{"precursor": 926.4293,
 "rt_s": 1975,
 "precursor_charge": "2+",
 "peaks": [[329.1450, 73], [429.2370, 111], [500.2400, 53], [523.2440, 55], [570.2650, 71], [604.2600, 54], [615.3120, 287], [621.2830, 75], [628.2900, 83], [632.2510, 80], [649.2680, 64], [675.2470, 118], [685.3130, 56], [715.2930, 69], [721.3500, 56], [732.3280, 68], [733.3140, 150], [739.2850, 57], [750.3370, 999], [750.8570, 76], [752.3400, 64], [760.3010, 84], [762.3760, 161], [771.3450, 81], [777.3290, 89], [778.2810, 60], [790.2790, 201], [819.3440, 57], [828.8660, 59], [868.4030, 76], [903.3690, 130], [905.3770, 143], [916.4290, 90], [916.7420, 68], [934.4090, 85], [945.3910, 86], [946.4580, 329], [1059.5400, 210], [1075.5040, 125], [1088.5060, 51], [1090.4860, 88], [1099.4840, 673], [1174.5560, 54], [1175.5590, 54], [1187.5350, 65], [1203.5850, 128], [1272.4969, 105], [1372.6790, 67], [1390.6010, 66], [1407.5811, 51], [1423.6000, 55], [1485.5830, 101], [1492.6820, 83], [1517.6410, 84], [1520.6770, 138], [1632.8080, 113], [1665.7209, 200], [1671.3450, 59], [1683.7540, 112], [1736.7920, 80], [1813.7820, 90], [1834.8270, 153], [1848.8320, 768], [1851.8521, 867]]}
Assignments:
  429.2370 y4
  615.3120 y5 +W
  762.3760 y6 +F
  1075.5040 y9 +QGQ
  1203.5850 y10 +Q
  649.2680 b5
  777.3290 b6 +Q
  905.3770 b7 +Q
  1090.4860 b9 +GQ
  1423.6000 b11 +FW
  1736.7920 b14 +GQK
  1372.6790 y11-NH3
  750.8570 y12-NH3++
  632.2510 b5-NH3
  760.3010 b6-NH3
  945.3910 b8-NH3
  1851.8521 precursor
Shortlist:
#1 GYNQWQQGQFWGQKP (prob. 99%)
Molecular formula: C86H114N24O23
Matched intensity: 28%
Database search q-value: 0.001
From protein: Heterogeneous nuclear ribonucleoprotein U (HNRNPU, Q00839)
Location: 801-815
Species: Homo sapiens
Residues whose order the peaks leave open: G1-W5, G8-Q9, G12-K14

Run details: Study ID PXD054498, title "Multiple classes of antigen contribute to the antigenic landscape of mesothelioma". Taxonomy: Homo sapiens. The sample: material: pleural effusion cells; clinical group: epithelioid malignant pleural mesothelioma; extract: HLA class I peptides (W6/32 immunoprecipitation). The peptides were analyzed without enzymatic digestion. The spectra were recorded on Bruker Daltonics timsTOF series.